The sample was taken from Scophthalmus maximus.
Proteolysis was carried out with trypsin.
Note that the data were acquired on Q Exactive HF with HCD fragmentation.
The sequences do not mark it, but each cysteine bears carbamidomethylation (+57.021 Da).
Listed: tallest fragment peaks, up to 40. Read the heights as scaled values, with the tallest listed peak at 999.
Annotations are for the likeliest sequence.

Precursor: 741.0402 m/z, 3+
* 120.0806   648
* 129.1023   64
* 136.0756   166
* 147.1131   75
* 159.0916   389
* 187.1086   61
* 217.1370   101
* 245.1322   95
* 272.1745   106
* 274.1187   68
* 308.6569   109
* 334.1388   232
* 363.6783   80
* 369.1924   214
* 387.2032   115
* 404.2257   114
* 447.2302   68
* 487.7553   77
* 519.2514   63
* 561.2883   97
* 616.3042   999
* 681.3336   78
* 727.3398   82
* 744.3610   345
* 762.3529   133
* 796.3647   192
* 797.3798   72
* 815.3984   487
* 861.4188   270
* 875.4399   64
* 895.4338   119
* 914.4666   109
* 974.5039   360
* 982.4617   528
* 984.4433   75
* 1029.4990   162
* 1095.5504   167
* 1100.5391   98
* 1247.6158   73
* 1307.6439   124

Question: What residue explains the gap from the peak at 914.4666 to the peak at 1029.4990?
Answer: Subtraction gives 115.0324, which matches the residue mass of aspartate (D) (115.0269).

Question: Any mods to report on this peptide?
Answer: Yes, the peptide has oxidation on M5.

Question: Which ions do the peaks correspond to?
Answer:
404.2257,y3 +QTR
519.2514,y4 +D
616.3042,y5 +P
308.6569,y5^2+
744.3610,y6 +Q
815.3984,y7 +A
914.4666,y8 +V
1029.4990,y9 +D
1100.5391,y10 +A
1247.6158,y11 +F
245.1322,b2 +ML
762.3529,b7
861.4188,b8 +V
974.5039,b9 +I
1307.6439,b12 +FAD
387.2032,y3-NH3
727.3398,y6-NH3
363.6783,y6-H2O^2+
797.3798,y7-H2O
217.1370,a2
334.1388,internal-FAD
120.0806,immonium F

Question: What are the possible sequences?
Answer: MLVGM[Oxidation]VDVIFADVAQPDQTR (probable, 95%)

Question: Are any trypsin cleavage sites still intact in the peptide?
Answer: It has none.

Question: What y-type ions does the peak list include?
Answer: y3, y4, y5, y6, y7, y8, y9, y10 and y11.